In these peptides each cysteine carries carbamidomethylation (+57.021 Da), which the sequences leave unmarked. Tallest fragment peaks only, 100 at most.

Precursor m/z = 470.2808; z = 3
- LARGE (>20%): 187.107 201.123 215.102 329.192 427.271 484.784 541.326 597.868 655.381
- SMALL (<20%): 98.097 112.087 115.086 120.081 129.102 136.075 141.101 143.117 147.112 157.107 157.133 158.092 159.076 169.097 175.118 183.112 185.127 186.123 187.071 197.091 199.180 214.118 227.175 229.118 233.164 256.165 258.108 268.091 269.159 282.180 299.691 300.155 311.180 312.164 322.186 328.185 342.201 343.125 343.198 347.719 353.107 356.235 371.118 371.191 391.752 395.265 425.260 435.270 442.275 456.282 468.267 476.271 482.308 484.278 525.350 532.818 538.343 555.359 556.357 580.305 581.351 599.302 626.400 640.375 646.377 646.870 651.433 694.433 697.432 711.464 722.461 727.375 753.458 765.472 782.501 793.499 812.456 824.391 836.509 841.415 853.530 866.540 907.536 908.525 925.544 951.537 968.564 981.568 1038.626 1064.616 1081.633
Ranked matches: {"VDILDAALLRPGR": "99%"}
Formula: C62H109N19O18; Mass error: +0.5 ppm; Explained intensity: 81%; Bonds covered: 10 of 12; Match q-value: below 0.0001; Taxon: Phaeodactylum tricornutum
Fragment ions: 112.087 imm. R-NH3, 157.107 y1-H2O, 157.133 int(AL-CO), 158.092 y1-NH3, 159.076 int(DA-CO), 175.118 y1, 185.127 int(AL), 187.071 int(DA), 187.107 a2, 197.091 b2-H2O, 199.180 int(IL-CO), 201.123 int(DI-CO), 215.102 b2, 227.175 int(IL), 229.118 int(DI), 256.165 int(AAL), 258.108 int(DAA), 299.691 y5++, 300.155 int(LDA), 311.180 y3-H2O, 312.164 y3-NH3, 328.185 b3, 329.192 y3, 342.201 int(DIL), 347.719 y6-NH3++, 356.235 y6++, 371.191 int(LDAA), 391.752 y7++, 427.271 y8++, 468.267 y4-NH3, 476.271 y9-NH3++, 484.784 y9++, 532.818 y10-NH3++, 541.326 y10++, 581.351 y5-NH3, 597.868 y11++, 646.377 y12-H2O++, 646.870 y12-NH3++, 655.381 y12++, 694.433 y6-NH3, 711.464 y6, 765.472 y7-NH3, 782.501 y7, 836.509 y8-NH3, 853.530 y8, 951.537 y9-NH3, 968.564 y9, 1064.616 y10-NH3

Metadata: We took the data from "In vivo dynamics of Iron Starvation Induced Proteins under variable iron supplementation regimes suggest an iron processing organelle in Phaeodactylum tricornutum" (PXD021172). Biological source: Phaeodactylum tricornutum. Recorded for this sample: material: cells. Protein cleavage by trypsin. Note that the instrument was Q Exactive Plus.